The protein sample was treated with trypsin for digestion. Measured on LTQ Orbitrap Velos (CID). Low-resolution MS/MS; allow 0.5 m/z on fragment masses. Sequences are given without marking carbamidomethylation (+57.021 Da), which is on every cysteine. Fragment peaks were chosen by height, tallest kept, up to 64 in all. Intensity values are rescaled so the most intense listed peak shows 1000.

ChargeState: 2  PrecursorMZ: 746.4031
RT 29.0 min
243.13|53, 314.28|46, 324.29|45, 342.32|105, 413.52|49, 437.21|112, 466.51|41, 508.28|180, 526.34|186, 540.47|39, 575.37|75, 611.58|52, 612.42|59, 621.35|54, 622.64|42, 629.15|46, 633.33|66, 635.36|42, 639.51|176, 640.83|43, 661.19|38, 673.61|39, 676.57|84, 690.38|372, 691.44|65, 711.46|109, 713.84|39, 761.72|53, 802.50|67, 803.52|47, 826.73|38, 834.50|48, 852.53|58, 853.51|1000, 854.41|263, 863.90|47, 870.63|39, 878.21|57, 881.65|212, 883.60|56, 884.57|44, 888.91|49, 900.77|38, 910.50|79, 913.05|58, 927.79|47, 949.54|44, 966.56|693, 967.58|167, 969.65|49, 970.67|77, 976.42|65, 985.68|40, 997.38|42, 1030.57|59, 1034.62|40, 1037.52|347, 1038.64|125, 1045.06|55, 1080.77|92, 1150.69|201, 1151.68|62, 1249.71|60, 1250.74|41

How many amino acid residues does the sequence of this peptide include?
Number of residues: 12.

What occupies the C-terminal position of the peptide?
That is lysine (K).

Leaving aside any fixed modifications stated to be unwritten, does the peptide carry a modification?
Yes. The peptide carries the following: a heavy SILAC label on K12.

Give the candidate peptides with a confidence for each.
  ELVLALYDYQEK[+8.0142] 99%

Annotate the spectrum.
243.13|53 [b2], 314.28|46 [a3], 324.29|45 [b3-H2O], 342.32|105 [b3], 413.52|49 [n/a], 437.21|112 [n/a], 466.51|41 [n/a], 508.28|180 [b5-H2O], 526.34|186 [b5], 540.47|39 [n/a], 575.37|75 [y4], 611.58|52 [n/a], 612.42|59 [n/a], 621.35|54 [n/a], 622.64|42 [n/a], 629.15|46 [n/a], 633.33|66 [n/a], 635.36|42 [n/a], 639.51|176 [b6], 640.83|43 [n/a], 661.19|38 [n/a], 673.61|39 [n/a], 676.57|84 [n/a], 690.38|372 [y5], 691.44|65 [y5 isotope], 711.46|109 [n/a], 713.84|39 [n/a], 761.72|53 [n/a], 802.50|67 [b7], 803.52|47 [n/a], 826.73|38 [n/a], 834.50|48 [n/a], 852.53|58 [n/a], 853.51|1000 [y6], 854.41|263 [y6 isotope], 863.90|47 [n/a], 870.63|39 [n/a], 878.21|57 [n/a], 881.65|212 [n/a], 883.60|56 [n/a], 884.57|44 [n/a], 888.91|49 [n/a], 900.77|38 [n/a], 910.50|79 [n/a], 913.05|58 [n/a], 927.79|47 [n/a], 949.54|44 [y7-NH3], 966.56|693 [y7], 967.58|167 [y7 isotope], 969.65|49 [n/a], 970.67|77 [n/a], 976.42|65 [n/a], 985.68|40 [n/a], 997.38|42 [n/a], 1030.57|59 [n/a], 1034.62|40 [n/a], 1037.52|347 [y8], 1038.64|125 [y8 isotope], 1045.06|55 [n/a], 1080.77|92 [b9], 1150.69|201 [y9], 1151.68|62 [y9 isotope], 1249.71|60 [y10], 1250.74|41 [y10 isotope]